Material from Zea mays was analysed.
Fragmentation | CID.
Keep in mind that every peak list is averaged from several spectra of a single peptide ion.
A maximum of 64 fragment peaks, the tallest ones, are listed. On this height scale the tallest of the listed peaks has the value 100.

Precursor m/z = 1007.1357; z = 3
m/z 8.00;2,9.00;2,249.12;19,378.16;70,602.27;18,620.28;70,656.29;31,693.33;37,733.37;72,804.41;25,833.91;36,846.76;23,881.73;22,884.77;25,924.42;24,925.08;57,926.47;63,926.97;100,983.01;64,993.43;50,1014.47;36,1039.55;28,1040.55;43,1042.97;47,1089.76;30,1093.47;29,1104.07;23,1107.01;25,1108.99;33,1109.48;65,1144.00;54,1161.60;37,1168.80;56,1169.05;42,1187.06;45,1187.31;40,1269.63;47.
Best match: TFEIELAMLSSAHHVEMTPSDAGFQDR - 0.90
Mods: none | Elemental formula: C130H199N35O44S2
Explained peaks: 693.33 y6 | 1093.47 y10 | 1042.97 y19++ | 1144.00 y21++ | 924.42 y25+++ | 249.12 b2 | 378.16 b3 | 620.28 b5 | 733.37 b6 | 804.41 b7 | 833.91 b15++ | 1014.47 b18++ | 602.27 b5-H2O